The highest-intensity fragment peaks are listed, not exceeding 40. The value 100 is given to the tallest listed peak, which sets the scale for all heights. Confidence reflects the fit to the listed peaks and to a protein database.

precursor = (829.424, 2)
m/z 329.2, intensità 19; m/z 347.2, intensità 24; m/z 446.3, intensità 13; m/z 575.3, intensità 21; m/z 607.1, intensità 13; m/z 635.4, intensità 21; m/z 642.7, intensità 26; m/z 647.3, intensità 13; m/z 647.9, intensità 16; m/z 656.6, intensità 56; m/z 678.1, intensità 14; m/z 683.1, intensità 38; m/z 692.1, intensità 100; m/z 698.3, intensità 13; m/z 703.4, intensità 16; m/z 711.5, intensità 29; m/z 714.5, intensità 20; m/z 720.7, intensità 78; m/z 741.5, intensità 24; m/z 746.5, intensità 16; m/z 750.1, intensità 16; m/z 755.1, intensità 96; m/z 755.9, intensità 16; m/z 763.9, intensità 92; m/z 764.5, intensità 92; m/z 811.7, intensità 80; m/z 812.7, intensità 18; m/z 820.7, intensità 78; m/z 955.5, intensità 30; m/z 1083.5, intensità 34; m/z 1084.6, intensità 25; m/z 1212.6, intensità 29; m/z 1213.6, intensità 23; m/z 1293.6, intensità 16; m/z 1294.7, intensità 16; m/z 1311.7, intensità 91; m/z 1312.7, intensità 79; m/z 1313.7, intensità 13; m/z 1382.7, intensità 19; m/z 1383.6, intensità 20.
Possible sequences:
- EEAINERIQEVAGSL (confidence 0.99)
Share of listed intensity explained: 54% | Bonds covered: 6 of 14 | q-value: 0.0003 | Organism: Homo sapiens | Measured neutral mass: 1656.833 Da | Peptide ends: one end was not made by the enzyme | Residues whose order the peaks leave open: E1-I8, G13-S14
Explained peaks: y4-H2O 329.2, y4 347.2, y5 446.3, y6 575.3, b10 2+ 607.1, b11 2+ 656.6, b12 2+ 692.1, y7 703.4, b14 2+ 763.9, parent-H2O 2+ 820.7, b8 955.5, b9 1083.5, b10 1212.6, b10 M+1 1213.6, b11-H2O 1293.6, b11-NH3 1294.7, b11 1311.7, b11 M+1 1312.7, b12 1382.7, b12 M+1 1383.6

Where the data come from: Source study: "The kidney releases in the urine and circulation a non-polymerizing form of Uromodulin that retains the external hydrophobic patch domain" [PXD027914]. Taxon: Homo sapiens. Conditions of this sample: method: Orbitrap Fusion Lumos, chymotrypsin digest, CID. Proteins were digested with chymotrypsin. Method used for fragmentation: CID. Expect fragment mass errors of up to 0.5 m/z.